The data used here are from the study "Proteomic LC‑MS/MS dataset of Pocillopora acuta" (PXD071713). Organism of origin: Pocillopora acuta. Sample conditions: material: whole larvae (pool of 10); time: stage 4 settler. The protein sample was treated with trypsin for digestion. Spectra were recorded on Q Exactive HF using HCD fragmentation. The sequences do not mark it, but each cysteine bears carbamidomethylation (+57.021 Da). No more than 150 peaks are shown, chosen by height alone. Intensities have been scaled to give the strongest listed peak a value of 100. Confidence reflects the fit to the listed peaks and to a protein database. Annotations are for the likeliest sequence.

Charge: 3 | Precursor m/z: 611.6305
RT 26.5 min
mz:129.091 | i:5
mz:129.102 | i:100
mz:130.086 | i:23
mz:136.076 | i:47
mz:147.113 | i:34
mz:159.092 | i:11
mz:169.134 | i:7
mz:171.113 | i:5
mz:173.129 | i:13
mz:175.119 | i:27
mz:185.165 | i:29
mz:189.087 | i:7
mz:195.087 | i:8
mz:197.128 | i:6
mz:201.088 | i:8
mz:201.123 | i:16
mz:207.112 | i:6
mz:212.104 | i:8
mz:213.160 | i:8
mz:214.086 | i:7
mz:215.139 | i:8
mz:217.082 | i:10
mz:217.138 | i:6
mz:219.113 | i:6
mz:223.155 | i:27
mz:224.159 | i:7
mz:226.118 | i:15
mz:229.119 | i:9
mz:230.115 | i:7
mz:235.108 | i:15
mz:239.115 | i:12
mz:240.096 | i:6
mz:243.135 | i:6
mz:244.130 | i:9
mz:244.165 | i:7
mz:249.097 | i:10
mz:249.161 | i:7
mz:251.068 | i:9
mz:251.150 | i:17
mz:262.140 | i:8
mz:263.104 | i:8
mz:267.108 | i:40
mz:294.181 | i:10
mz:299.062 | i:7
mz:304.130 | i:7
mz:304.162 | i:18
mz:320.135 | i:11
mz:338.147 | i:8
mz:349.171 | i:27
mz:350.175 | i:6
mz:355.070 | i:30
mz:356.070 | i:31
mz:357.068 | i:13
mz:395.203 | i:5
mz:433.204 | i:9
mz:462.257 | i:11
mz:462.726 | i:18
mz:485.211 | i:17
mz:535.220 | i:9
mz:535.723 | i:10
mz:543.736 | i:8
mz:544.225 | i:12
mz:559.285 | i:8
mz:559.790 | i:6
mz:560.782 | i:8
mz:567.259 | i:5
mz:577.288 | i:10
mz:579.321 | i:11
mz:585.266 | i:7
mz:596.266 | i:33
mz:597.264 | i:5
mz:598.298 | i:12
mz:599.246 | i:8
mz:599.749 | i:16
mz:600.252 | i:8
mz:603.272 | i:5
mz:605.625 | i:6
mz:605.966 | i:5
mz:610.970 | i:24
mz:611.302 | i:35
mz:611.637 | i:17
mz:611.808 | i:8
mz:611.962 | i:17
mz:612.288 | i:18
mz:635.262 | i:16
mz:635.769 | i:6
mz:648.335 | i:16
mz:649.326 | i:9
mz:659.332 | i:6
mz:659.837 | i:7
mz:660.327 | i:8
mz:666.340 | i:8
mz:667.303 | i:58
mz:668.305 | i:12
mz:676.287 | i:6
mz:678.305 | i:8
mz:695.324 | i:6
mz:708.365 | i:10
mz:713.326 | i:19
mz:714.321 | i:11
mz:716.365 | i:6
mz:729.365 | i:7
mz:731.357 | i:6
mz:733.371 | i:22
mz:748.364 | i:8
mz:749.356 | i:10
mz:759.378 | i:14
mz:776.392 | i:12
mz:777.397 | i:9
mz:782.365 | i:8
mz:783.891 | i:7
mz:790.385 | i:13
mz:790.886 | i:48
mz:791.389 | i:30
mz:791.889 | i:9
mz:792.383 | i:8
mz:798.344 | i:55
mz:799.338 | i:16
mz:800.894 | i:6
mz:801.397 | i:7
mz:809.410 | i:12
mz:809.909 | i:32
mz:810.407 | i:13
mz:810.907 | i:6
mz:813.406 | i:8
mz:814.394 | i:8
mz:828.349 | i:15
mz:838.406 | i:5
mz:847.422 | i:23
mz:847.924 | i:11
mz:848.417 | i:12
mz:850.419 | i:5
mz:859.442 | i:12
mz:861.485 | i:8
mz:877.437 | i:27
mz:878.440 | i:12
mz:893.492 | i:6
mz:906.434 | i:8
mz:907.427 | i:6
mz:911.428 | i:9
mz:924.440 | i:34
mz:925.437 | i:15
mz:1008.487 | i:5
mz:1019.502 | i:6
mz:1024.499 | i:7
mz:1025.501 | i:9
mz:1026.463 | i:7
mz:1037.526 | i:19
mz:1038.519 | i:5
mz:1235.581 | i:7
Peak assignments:
129.102  y1-H2O
130.086  y1-NH3
147.113  y1
159.092  W immonium
239.115  a2
244.130  y2-H2O
249.097  b2-H2O
262.140  y2
267.108  b2
320.135  b3-H2O
338.147  b3
349.171  y3
350.175  y3 iso1
462.257  y4
485.211  b4
560.782  y9++
598.298  b5
605.625  parent-H2O+++
648.335  y5
695.324  b6-H2O
713.326  b6
748.364  y12++
759.378  y6-NH3
776.392  y6
777.397  y6 iso1
783.891  y13++
828.349  b7
859.442  y7-H2O
877.437  y7
878.440  y7 iso1
1235.581  y10
Best hit: HEAFIDDKTQWISDK [almost certain, 99%]
Elemental formula: C82H121N21O27
Explained intensity: 26%
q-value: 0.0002
Neutral mass: 1831.870 Da
Order not fixed by the main ion series: H1-E2
Probably co-isolated: KHEAIETDIMAYEER (3+, m/z 612.29): y1 175.119, y2 304.162, b3 395.203, y3 433.204, b5 579.321, y4 596.266, y5 667.303, b6 708.365, y6 798.344, b7 809.410, y7 911.428, b8 924.440, b9 1037.526